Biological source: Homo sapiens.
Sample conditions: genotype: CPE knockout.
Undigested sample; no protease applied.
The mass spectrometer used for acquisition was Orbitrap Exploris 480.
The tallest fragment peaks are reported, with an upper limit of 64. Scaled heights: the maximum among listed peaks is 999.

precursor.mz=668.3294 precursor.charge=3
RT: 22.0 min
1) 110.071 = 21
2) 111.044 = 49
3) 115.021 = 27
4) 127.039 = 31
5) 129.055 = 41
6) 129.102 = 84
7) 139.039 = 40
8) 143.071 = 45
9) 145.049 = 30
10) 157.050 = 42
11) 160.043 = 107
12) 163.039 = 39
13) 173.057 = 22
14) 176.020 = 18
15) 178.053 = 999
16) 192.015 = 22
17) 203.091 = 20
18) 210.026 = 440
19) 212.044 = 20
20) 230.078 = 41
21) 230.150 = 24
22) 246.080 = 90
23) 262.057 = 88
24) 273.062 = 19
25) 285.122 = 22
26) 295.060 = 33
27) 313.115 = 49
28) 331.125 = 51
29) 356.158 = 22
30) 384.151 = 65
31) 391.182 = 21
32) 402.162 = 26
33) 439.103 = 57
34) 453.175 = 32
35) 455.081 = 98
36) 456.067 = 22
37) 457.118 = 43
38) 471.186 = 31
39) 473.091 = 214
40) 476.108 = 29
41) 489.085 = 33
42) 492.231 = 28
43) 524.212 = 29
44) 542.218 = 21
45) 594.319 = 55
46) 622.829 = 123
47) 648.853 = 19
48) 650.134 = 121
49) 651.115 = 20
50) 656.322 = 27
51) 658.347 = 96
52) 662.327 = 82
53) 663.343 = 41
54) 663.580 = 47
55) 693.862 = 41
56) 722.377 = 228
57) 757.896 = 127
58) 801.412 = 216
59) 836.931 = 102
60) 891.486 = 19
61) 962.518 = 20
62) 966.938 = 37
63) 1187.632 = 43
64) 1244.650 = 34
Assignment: DGGTASAGAAGPGAATKAVTKDE
ID confidence: firm
Mass error: +3.0 ppm | Intensity explained: 31% | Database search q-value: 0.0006 | Organism: Homo sapiens | Observed mass: 2001.966 Da
Fragment matches: b2 at 173.057, b3 at 230.078, b4-H2O at 313.115, b4 at 331.125, b5-H2O at 384.151, y3 at 391.182, b5 at 402.162, b6-H2O at 471.186, y4 at 492.231, b7-H2O at 542.218, y12^2 at 594.319, y13^2 at 622.829, y14^2 at 658.347, y15^2 at 693.862, y16^2 at 722.377, y17^2 at 757.896, y18^2 at 801.412, y19^2 at 836.931, y8 at 891.486, y9 at 962.518, y12 at 1187.632, y13 at 1244.650